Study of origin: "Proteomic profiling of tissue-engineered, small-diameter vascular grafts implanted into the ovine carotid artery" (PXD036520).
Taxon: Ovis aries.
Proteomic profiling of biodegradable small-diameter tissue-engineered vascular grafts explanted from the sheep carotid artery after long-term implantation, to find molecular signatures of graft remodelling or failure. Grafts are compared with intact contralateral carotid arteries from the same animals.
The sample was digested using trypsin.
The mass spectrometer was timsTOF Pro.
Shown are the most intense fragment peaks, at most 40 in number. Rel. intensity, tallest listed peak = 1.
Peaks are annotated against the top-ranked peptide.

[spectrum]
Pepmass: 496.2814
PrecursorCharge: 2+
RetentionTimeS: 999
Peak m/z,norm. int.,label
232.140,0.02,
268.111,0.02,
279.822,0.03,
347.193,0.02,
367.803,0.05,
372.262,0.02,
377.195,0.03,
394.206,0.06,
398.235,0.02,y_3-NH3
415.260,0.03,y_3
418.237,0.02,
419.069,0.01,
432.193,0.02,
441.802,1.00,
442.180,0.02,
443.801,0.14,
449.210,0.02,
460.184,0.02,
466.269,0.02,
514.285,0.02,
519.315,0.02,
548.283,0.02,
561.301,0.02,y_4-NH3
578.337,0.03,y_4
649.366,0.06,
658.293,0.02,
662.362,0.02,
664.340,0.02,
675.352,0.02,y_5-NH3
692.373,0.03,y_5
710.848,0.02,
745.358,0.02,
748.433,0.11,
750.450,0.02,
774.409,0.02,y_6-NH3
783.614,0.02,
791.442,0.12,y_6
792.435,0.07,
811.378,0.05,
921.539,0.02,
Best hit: SIVNYK[+43.0058]PK
Reliability: 0.25
Alternatives: SIVNYKPK[+43.0058], probability 0.15; another sequence or form, probability 0.60